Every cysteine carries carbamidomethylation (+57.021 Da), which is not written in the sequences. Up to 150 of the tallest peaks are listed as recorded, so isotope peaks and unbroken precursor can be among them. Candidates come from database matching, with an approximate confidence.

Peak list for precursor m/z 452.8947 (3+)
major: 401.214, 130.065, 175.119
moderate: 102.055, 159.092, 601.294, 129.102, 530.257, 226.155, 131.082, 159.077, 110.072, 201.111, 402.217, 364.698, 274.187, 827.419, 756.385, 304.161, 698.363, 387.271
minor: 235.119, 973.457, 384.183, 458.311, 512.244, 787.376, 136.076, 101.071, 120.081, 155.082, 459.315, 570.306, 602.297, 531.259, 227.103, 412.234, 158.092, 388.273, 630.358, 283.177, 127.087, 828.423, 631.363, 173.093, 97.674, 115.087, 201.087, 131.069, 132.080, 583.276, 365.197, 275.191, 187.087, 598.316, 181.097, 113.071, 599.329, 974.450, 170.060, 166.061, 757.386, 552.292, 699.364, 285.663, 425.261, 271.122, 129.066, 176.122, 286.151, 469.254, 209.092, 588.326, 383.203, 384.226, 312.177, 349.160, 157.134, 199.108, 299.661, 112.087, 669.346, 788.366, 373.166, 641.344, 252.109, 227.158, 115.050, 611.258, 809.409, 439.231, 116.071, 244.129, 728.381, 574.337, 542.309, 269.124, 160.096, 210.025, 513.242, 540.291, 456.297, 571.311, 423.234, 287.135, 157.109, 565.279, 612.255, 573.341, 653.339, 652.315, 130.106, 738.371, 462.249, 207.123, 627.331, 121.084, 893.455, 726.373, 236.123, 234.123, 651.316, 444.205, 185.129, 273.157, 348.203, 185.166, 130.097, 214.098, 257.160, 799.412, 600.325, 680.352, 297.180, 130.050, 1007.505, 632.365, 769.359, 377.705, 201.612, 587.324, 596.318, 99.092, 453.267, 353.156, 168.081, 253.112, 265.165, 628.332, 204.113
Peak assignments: imm E (102.055), imm R-NH3 (112.087), int GP-CO (127.087), a2 (131.082), int GP (155.082), y1-H2O (157.109), y1-NH3 (158.092), b2 (159.077), imm W (159.092), imm W isotope (160.096), int AE-CO (173.093), y1 (175.119), y1 isotope (176.122), int EP-CO (199.108), int AE (201.087), y3 2+ (201.111), y3 2+ isotope (201.612), int EP-H2O (209.092), int PK (226.155), int EP (227.103), int PK isotope (227.158), int GPK (283.177), y2-H2O (286.151), y2-NH3 (287.135), y2 (304.161), int WW (373.166), y3-H2O (383.203), b4 (384.226), y3 (401.214), y3 isotope (402.217), int PKW (412.234), int WWA (444.205), int GPKW (469.254), y4-H2O (512.244), y4 (530.257), y4 isotope (531.259), a5 (542.309), b5-H2O (552.292), b5 (570.306), b5 isotope (571.311), int PKWW (598.316), y5 (601.294), y5 isotope (602.297), int PKWWA (669.346), b6-H2O (738.371), b6 (756.385), b6 isotope (757.386), y6-H2O (769.359), y6 (787.376), b7-H2O (809.409), b7 (827.419), b7 isotope (828.423), y7 (973.457)
Interpretation: TGPKWWAEPER
How sure: 99%
Lower-ranked matches: n/a
Theoretical neutral mass: 1355.6622 Da; Mass error: +0.0 ppm; Share of listed intensity explained: 55%; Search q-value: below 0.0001; Species: Leishmania tarentolae
Likely interfering peptide: LPHNFDGDALVR, charge 3, m/z 451.90; its peaks: y2 (274.187), b3 (348.203), y3 (387.271), y4 (458.311), b4 (462.249), y6 (630.358)

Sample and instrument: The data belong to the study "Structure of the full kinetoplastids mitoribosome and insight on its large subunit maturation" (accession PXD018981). Species listed for the study: Leishmania tarentolae and Trypanosoma cruzi cruzi. Protein cleavage by trypsin. Mass spectrometer: Q Exactive. Fragmentation method: HCD.